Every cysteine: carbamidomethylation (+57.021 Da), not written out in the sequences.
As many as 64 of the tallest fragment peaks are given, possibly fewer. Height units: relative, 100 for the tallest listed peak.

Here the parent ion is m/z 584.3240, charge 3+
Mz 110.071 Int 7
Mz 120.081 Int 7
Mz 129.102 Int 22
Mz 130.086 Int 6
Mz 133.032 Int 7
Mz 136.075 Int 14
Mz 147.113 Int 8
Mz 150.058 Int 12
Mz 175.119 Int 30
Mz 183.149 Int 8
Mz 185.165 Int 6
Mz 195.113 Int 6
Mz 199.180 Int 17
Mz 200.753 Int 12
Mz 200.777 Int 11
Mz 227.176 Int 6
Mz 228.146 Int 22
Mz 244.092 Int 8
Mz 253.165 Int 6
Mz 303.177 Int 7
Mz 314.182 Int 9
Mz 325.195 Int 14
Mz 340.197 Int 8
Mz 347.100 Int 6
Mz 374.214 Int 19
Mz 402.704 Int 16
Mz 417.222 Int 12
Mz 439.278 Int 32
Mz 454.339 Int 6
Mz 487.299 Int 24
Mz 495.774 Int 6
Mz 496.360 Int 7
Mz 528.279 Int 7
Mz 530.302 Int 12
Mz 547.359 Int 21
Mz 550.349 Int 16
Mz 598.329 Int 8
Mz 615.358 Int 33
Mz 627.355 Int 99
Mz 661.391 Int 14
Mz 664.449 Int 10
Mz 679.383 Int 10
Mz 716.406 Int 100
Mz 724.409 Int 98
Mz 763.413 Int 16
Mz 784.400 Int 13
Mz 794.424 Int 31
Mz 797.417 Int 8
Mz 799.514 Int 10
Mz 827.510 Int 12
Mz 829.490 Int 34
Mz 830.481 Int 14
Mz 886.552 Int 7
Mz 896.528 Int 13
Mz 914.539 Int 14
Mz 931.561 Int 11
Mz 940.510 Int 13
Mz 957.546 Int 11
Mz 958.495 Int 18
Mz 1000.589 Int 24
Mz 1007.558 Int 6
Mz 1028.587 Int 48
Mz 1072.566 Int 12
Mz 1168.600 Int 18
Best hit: RAPPKEDQLTQIAQR [confident, 99%]
Theoretical neutral mass: 1749.9486 Da | Precursor mass error: +0.9 ppm | Intensity explained: 35% | Backbone bonds with an ion: 12 of 14 | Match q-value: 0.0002 | Residues whose order the peaks leave open: R1-A2, P4-K5
Assigned peaks: y1 at 175.119 | y2 at 303.177 | y3 at 374.214 | y4 at 487.299 | y5 at 615.358 | y6 at 716.406 | y7 at 829.490 | y8 at 957.546 | y9 at 1072.566 | b2 at 228.146 | b3 at 325.195 | b5 at 550.349 | b6 at 679.383 | b6^2 at 340.197 | b7 at 794.424 | y5-NH3 at 598.329 | y8-NH3 at 940.510 | y9-NH3^2 at 528.279
Probably co-isolated: IIIRPAYSNPPINGAR (3+), giving b2 at 227.176 | y4 at 417.222 | b4 at 496.360 | y5 at 530.302 | y6 at 627.355 | b6 at 664.449 | y7 at 724.409 | b7 at 827.510 | b9 at 1028.587

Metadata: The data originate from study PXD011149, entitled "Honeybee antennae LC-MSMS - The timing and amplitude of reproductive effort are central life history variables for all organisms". Material from Apis mellifera was analysed. Digestion: trypsin. Acquisition was done on Q Exactive.